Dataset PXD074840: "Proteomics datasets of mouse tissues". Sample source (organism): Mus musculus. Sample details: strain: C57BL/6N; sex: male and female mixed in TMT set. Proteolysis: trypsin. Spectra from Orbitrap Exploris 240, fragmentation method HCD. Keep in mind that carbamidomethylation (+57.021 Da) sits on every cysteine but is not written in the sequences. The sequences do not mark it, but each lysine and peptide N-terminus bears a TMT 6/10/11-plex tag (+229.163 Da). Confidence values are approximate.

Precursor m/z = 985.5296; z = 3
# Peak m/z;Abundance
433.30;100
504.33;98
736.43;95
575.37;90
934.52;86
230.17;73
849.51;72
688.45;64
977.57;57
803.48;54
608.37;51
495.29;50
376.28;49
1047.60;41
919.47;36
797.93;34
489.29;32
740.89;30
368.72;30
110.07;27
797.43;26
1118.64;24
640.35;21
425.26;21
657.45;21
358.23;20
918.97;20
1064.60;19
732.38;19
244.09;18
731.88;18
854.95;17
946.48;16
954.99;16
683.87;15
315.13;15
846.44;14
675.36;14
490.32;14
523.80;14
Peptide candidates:
#1 QHLQIQSSQSNLNEAIMDLAAGK, probability 99%
Calculated monoisotopic mass: 2953.5697 Da | Mass error: -0.9 ppm | Matched intensity: 93% | Bonds covered: 20 of 22 | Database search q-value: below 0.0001 | Species: Mus musculus | Precursor neutral mass: 2953.567 Da
Peak identities:
mz,ion
110.07,imm(H)
230.17,whole tag
244.09,internal-NE
315.13,internal-NEA
358.23,b(1)
368.72,b(4)^2+
376.28,y(1)
425.26,b(5)^2+
433.30,y(2)
489.29,b(6)^2+
495.29,b(2)
504.33,y(3)
523.80,b(7)-H2O^2+
575.37,y(4)
608.37,b(3)
640.35,b(9)^2+
683.87,b(10)^2+
688.45,y(5)
731.88,b(11)-H2O^2+
732.38,b(11)-H2O^2+ M+1
736.43,b(4)
740.89,b(11)^2+
797.43,b(12)^2+
797.93,b(12)^2+ M+1
803.48,y(6)
849.51,b(5)
918.97,b(14)^2+
919.47,b(14)^2+ M+1
934.52,y(7)
977.57,b(6)
1047.60,y(8)
1064.60,b(7)
1118.64,y(9)